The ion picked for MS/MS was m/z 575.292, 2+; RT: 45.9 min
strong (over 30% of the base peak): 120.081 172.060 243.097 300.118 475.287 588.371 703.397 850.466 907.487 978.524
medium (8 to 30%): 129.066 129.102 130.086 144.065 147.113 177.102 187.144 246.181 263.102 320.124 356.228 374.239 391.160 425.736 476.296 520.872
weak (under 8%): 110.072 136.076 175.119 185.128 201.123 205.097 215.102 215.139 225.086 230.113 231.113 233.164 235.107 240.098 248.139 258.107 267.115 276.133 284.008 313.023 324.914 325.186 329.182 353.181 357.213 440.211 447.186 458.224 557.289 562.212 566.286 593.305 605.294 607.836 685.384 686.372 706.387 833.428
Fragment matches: y1 +K 147.113, y2 +V 246.181, y3 +Q 374.239, y4 +T 475.287, y5 +L 588.371, y6 +D 703.397, y7 +F 850.466, y7++ 425.736, y8 +G 907.487, y9 +A 978.524, b1 +(ac)-E 172.060, b2 +A 243.097, b3 +G 300.118, b4 +F 447.186, b5 +D 562.212, y1-H2O 129.102, y1-NH3 130.086, y3-H2O 356.228, y3-NH3 357.213, y6-H2O 685.384, y6-NH3 686.372, b2-H2O 225.086, a1 144.065, a2 215.102, parent-H2O++ 566.286, int. AG 129.066, int. GF-CO 177.102, int. LT-CO 187.144, int. GF 205.097, int. LT 215.139, int. TQ 230.113, int. FD-CO 235.107, int. FD 263.102, int. AGF 276.133, int. GFD 320.124, int. TQV 329.182, int. AGFD 391.160, int. DLTQ 458.224, immonium F 120.081
Ranked matches:
  (ac)-EAGFDLTQVK 99%
Modified residues: acetylation on the N-terminus | Chemical formula: C51H80N12O18 | Calculated monoisotopic mass: 1148.5714 Da | Share of listed intensity explained: 87% | Protein match: Thioredoxin domain-containing protein 3 (NME8, Q8N427) | Location: 475-484 | Residues whose order the peaks leave open: none

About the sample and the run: Organism(s): Homo sapiens. The enzyme used for digestion was trypsin. Dissociation method: HCD.